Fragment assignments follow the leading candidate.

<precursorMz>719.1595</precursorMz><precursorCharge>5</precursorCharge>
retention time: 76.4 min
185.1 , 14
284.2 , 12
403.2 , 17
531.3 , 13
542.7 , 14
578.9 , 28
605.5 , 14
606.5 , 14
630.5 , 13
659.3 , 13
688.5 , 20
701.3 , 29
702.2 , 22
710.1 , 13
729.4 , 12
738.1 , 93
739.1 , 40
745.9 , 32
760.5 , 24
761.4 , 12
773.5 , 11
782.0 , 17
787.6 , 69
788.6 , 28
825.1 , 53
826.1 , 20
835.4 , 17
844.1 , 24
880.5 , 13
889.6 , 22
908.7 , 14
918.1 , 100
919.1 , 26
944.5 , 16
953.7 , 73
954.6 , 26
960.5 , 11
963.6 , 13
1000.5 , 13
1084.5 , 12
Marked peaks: 403.2 y3, 531.3 y4, 659.3 y6, 760.5 y7, 688.5 y12++, 745.9 y13++, 825.1 y15++, 889.6 y16++, 918.1 y17++, 953.7 y18++, 835.4 b7, 963.6 b8, 738.1 b13++, 787.6 b14++, 844.1 b15++, 880.5 y16-H2O++, 761.4 y7 M+1
Rank 1: KSPFFDIKPVSIDVIAGESADFECHVTGAQPMR
Assignment confidence: 0.90
Could also be: none found
Chemical formula: C160H247N41O49S2; Monoisotopic mass: 3590.7538 Da; Mass error: +2.0 ppm; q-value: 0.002; Observed mass: 3590.761 Da; Residues whose order the peaks leave open: K1-I7, P9-D13, S19-A20, F22-V26, G28-A29, P31-R33

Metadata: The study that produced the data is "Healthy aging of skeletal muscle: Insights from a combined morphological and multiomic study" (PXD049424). The sample is from Homo sapiens. Sample details: material: skeletal muscle biopsy; clinical group: healthy (no neuromuscular disorder); extract: whole tissue protein lysate, tryptic digest. Digestion enzyme: trypsin. The measurements used Orbitrap Fusion Lumos as the mass spectrometer and HCD for fragmentation. Fragments were measured at unit resolution, so match them within 0.5 m/z.